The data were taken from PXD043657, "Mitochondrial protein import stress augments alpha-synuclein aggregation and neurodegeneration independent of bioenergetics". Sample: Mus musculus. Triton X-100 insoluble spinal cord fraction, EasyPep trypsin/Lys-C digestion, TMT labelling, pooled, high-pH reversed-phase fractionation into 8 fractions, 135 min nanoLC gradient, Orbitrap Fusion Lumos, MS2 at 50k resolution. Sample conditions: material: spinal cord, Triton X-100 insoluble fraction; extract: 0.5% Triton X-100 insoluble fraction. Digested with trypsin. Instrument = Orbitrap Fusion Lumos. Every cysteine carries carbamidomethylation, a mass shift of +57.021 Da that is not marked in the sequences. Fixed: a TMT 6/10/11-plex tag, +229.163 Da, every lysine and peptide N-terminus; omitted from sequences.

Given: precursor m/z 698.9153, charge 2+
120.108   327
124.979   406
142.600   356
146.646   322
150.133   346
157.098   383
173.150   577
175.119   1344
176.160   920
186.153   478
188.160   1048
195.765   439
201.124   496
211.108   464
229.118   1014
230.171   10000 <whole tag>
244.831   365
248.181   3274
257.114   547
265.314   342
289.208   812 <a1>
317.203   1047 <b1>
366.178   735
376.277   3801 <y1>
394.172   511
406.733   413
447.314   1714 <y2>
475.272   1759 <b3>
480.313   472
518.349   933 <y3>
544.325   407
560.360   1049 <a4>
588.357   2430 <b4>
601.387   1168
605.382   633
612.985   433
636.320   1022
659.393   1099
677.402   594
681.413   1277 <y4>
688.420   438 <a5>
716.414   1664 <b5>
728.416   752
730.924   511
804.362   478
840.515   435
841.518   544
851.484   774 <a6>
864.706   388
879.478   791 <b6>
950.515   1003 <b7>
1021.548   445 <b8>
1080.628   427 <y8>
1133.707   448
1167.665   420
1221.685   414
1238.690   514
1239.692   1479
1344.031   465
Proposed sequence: STGLQYAAK (0.99)
Mods: only the fixed ones
Calculated monoisotopic mass: 1395.8128 Da
Mass error: +2.4 ppm
Share of listed intensity explained: 52%
Backbone bonds with an ion: 7 of 8
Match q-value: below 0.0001
From protein: Death-associated protein kinase 1 (Dapk1, Q80YE7)
Residues: 34-42
Residues whose order the peaks leave open: T2-G3